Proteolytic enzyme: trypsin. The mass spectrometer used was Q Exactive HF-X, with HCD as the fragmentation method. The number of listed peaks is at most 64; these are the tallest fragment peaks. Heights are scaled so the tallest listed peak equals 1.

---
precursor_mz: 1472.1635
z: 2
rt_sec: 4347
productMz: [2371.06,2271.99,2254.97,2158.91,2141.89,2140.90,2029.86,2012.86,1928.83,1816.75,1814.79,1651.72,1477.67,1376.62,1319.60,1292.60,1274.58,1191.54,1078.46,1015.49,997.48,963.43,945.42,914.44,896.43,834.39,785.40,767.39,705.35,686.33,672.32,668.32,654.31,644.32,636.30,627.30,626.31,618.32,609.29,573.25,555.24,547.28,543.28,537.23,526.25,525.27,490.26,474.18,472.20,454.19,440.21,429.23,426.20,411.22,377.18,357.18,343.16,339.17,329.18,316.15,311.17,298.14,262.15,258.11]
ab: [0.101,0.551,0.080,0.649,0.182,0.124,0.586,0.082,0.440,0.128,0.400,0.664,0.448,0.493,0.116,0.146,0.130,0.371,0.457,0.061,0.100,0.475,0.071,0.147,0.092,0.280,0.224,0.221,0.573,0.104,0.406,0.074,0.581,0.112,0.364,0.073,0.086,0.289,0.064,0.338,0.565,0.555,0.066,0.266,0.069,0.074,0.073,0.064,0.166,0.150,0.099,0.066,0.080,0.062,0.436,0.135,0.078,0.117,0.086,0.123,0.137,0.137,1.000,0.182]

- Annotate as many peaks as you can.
  b3 258.11 | y2 262.15 | int. VDT-18 298.14 | int. VDT 316.15 | a4 329.18 | b4-18 339.17 | int. GAVD 343.16 | b4 357.18 | y3 377.18 | int. DTVI 429.23 | b5-18 454.19 | b5 472.20 | y4 490.26 | y5 547.28 | b6-18 555.24 | b6 573.25 | y6 618.32 | a7 644.32 | b7-18 654.31 | b7 672.32 | y7 705.35 | b8-18 767.39 | b8 785.40 | y8 834.39 | b9-18 896.43 | b9 914.44 | y9-18 945.42 | y9 963.43 | b10-18 997.48 | b10 1015.49 | y10 1078.46 | y11 1191.54 | b12-18 1274.58 | b12 1292.60 | y12 1319.60 | y13 1376.62 | y14 1477.67 | y15 1651.72 | y16 1814.79 | y17 1928.83 | y18-17 2012.86 | y18 2029.86 | y19-18 2140.90 | y19-17 2141.89 | y19 2158.91 | y20-17 2254.97 | y20 2271.99 | y21 2371.06

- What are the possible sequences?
  EGAVDTVIETNYC[Propionamide]TGQLDEESAGIDSR (90%)

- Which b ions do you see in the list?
  b3, b4, b5, b6, b7, b8, b9, b10 and b12.